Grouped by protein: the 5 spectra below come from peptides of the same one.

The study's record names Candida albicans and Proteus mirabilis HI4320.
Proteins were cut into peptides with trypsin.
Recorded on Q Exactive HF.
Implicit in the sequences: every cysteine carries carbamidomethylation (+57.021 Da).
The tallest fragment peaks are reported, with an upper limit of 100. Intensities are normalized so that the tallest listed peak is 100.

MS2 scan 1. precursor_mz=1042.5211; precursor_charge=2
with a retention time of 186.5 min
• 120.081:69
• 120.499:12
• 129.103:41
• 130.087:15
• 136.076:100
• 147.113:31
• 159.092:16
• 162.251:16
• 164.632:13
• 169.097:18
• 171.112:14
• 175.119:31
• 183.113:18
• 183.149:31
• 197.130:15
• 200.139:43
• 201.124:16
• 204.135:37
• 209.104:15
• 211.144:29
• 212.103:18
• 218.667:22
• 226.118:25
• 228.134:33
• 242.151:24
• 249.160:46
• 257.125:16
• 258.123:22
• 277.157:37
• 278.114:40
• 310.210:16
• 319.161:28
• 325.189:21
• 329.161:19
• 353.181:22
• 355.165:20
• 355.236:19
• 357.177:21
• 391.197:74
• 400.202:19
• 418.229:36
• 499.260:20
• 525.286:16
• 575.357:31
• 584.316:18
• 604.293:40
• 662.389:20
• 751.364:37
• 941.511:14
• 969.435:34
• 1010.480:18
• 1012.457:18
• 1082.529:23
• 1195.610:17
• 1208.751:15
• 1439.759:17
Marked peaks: 147.11: y1+ +K, 204.14: y2+ +G, 319.16: y3+ +D, 418.23: y4+ +V, 604.29: y6+ +GE, 751.36: y7+ +F, 969.44: y9+ +SM, 1082.53: y10+ +L, 1195.61: y11+ +L, 277.16: b2+ +LY, 391.20: b3+ +N, 129.10: y1-H2O+, 130.09: y1-NH3+, 249.16: a2+, 183.11: int(LS-H2O), 200.14: int(NI-CO), 201.12: int(LS), 228.13: int(NI), 242.15: int(QL), 257.13: int(QQ), 278.11: int(YN), 355.24: int(QLL), 357.18: int(NIE), 120.08: imm F, 136.08: imm Y
Rank 1: LYNIEQQLLSMFGEVDGK (99%)

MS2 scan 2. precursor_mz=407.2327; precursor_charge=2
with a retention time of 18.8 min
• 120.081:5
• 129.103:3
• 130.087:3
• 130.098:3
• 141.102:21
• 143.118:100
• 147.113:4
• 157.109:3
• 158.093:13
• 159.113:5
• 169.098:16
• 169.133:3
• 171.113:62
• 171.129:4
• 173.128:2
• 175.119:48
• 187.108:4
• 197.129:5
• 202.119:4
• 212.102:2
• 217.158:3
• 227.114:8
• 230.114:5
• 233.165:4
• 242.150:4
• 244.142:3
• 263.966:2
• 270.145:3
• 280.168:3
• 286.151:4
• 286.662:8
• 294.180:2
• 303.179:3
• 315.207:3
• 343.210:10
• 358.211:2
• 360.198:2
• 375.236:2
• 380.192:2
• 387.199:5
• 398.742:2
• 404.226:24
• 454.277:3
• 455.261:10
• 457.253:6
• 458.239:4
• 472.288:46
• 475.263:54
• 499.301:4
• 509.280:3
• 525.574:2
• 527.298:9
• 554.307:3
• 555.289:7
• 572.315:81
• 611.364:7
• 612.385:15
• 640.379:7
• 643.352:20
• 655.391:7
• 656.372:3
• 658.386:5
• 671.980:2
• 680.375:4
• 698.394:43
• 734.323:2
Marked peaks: 175.12: y1+ +R, 303.18: y2+ +Q, 404.23: y3+ +T, 475.26: y4+ +A, 572.32: y5+ +P, 286.66: y5++, 643.35: y6+ +A, 171.11: b2+ +GL, 242.15: b3+ +A, 157.11: y1-H2O+, 158.09: y1-NH3+, 286.15: y2-NH3+, 387.20: y3-NH3+, 457.25: y4-H2O+, 458.24: y4-NH3+, 554.31: y5-H2O+, 555.29: y5-NH3+, 143.12: a2+, 141.10: int(AP-CO), 169.10: int(AP), 202.12: int(TQ-CO), 212.10: int(TQ-H2O), 230.11: int(TQ), 270.15: int(PAT)
Rank 1: GLAPATQR (99%)

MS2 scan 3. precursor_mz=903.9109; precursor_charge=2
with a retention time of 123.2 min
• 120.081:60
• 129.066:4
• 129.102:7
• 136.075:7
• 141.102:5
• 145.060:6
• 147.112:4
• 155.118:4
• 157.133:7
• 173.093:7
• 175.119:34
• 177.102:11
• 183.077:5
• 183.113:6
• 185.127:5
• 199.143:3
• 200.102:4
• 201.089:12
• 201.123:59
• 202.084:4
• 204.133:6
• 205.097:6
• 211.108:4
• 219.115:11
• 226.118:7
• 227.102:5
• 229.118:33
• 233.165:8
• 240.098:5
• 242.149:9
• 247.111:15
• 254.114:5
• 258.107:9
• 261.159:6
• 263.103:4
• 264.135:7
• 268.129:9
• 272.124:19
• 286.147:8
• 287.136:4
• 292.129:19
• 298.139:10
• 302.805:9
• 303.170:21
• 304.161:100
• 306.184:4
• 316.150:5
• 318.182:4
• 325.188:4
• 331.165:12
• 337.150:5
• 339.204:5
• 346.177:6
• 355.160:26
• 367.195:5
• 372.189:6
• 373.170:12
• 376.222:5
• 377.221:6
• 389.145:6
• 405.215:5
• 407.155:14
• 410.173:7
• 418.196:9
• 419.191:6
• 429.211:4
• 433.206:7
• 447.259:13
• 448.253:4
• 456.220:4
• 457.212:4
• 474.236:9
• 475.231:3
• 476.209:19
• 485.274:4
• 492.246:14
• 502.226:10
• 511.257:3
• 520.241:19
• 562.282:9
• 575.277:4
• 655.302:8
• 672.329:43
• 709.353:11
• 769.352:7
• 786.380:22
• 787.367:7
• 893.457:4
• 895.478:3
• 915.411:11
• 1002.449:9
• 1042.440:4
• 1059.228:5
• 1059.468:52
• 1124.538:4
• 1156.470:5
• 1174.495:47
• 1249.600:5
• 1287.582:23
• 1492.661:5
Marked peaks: 175.12: y1+ +R, 304.16: y2+ +E, 419.19: y3+ +D, 476.21: y4+ +G, 575.28: y5+ +V, 672.33: y6+ +P, 786.38: y7+ +N, 915.41: y8+ +E, 1002.45: y9+ +S, 1059.47: y10+ +G, 1174.50: y11+ +D, 1287.58: y12+ +I, 229.12: b2+ +DL, 316.15: b3+ +S, 373.17: b4+ +G, 520.24: b5+ +F, 286.15: y2-H2O+, 287.14: y2-NH3+, 655.30: y6-NH3+, 769.35: y7-NH3+, 1042.44: y10-NH3+, 211.11: b2-H2O+, 298.14: b3-H2O+, 355.16: b4-H2O+, 502.23: b5-H2O+, 787.37: b8-H2O+, 201.12: a2+, 492.25: a5+, 145.06: int(SG), 177.10: int(GF-CO), 205.10: int(GF), 233.17: int(FI-CO), 261.16: int(FI), 272.12: int(VGD), 292.13: int(SGF), 318.18: int(GFI), 405.22: int(LSGF), 433.21: int(GFID), 120.08: imm F
Rank 1: DLSGFIDGSENPVGDER (99%)

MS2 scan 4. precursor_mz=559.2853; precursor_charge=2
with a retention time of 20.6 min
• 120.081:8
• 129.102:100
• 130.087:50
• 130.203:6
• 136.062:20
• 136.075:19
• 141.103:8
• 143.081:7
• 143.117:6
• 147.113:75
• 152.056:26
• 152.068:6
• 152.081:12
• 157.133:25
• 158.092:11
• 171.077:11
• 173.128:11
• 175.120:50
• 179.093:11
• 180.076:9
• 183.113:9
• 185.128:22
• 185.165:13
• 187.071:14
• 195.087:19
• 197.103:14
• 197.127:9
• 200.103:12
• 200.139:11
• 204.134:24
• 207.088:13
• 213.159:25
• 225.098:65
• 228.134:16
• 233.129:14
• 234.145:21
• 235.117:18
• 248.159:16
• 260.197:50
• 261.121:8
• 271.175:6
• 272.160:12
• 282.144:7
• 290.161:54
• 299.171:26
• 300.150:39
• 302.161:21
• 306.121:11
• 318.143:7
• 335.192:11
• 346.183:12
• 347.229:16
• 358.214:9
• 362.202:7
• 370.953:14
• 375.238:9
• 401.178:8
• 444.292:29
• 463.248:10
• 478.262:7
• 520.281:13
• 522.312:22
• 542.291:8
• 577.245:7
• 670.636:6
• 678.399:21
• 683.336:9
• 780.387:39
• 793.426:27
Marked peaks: 147.11: y1+ +K, 204.13: y2+ +G, 362.20: y4+ +AS, 463.25: y5+ +T, 683.34: y7+ +YG, 780.39: y8+ +P, 225.10: b2+ +HS, 129.10: y1-H2O+, 130.09: y1-NH3+, 207.09: b2-H2O+, 197.10: a2+, 318.14: int(PYG), 136.08: imm Y
Rank 1: HSLPYGTASGK (99%)

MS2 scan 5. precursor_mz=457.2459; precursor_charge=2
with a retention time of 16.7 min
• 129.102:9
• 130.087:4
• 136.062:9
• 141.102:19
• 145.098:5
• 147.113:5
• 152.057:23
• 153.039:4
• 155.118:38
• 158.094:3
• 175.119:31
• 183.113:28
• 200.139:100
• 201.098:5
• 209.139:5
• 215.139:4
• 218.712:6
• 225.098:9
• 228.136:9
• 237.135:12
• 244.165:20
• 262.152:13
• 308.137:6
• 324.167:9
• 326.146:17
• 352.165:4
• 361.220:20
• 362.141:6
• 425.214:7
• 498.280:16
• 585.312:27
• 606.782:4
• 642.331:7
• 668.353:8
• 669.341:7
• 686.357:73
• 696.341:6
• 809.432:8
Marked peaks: 175.12: y1+ +R, 262.15: y2+ +S, 361.22: y3+ +V, 498.28: y4+ +H, 585.31: y5+ +S, 686.36: y6+ +T, 228.14: b2+ +NI, 158.09: y1-NH3+, 668.35: y6-H2O+, 200.14: a2+, 209.14: int(HV-CO), 215.14: int(IT), 225.10: int(SH), 237.14: int(HV), 308.14: int(TSH-H2O), 324.17: int(SHV), 326.15: int(TSH), 425.21: int(TSHV)
Rank 1: NITSHVSR (99%)

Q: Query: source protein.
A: Peroxidase (PMI1836, B4EZS4, Proteus mirabilis).

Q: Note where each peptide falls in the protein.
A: GLAPATQR (85-92), DLSGFIDGSENPVGDER (137-153), NITSHVSR (210-217), HSLPYGTASGK (232-242), LYNIEQQLLSMFGEVDGK (254-271).

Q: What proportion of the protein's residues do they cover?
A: The sequence coverage is 62 of 298 residues, equal to 21%.